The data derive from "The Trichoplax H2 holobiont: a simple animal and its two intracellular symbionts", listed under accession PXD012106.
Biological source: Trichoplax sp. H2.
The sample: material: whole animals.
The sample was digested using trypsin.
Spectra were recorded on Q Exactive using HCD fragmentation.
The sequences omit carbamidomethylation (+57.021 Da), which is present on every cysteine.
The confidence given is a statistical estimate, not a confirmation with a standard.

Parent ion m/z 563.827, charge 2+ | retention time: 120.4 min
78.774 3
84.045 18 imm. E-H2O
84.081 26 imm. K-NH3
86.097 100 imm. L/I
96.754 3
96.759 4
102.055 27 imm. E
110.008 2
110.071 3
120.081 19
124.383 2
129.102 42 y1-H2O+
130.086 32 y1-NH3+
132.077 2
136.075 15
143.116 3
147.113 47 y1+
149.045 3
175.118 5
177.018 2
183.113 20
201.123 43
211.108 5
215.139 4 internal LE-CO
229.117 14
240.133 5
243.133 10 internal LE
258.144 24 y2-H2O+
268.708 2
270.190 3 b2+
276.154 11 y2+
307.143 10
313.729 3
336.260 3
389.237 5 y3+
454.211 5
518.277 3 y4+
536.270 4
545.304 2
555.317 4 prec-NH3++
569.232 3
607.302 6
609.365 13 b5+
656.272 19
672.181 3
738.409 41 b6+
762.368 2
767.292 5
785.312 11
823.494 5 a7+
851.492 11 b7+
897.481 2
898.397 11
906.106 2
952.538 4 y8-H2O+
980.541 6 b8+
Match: RLPLEEIEK
Match probability: 99%
Formula: C50H87N13O16; Bond coverage: 5 of 8; Residues the ladder does not order: R1-L2, P3-E5
Probable second peptide in the scan: EVLESDFCK (2+, m/z 563.76): b2+ 229.117, y2+ 307.143, y3+ 454.211, y4+ 569.232, y6+ 785.312, y7+ 898.397